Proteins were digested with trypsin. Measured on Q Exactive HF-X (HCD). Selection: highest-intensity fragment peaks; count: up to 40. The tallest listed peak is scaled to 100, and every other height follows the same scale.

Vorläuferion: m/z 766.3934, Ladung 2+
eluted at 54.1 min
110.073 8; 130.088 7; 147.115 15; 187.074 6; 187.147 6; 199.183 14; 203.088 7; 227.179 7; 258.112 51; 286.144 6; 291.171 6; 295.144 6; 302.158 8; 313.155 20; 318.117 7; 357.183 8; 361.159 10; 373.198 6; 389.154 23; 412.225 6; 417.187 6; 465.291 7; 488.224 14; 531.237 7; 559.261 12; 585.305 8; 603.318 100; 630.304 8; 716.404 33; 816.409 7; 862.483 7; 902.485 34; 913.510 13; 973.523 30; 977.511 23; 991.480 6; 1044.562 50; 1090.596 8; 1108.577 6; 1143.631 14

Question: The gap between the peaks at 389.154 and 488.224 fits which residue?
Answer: With a residue mass of 99.068, valine (V) matches the gap of 99.070.

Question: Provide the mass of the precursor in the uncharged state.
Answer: Taking the proton mass 1.00728 off the m/z and then multiplying by 2 gives 1530.772 Da.

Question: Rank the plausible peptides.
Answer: ADAMVAAWLPNTSGK
ID confidence: near certain

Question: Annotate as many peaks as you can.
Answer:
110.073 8 unknown; 130.088 7 y1-NH3; 147.115 15 y1; 187.074 6 b2; 187.147 6 unknown; 199.183 14 unknown; 203.088 7 internal AM; 227.179 7 unknown; 258.112 51 b3; 286.144 6 unknown; 291.171 6 y3; 295.144 6 internal PNT-H2O; 302.158 8 internal AMV; 313.155 20 internal PNT; 318.117 7 internal DAM; 357.183 8 unknown; 361.159 10 a4; 373.198 6 internal AMVA; 389.154 23 b4; 412.225 6 unknown; 417.187 6 internal DAMV; 465.291 7 unknown; 488.224 14 b5; 531.237 7 unknown; 559.261 12 b6; 585.305 8 y6-H2O; 603.318 100 y6; 630.304 8 b7; 716.404 33 y7; 816.409 7 unknown; 862.483 7 unknown; 902.485 34 y8; 913.510 13 unknown; 973.523 30 y9; 977.511 23 unknown; 991.480 6 unknown; 1044.562 50 y10; 1090.596 8 unknown; 1108.577 6 unknown; 1143.631 14 y11
Likely co-fragmented peptide: IITHPNFNGNTLDNDIM(+15.99)LIK (3+, m/z 767.07): b2 227.179, b4 465.291, y7 862.483, y8 977.511, y9 1090.596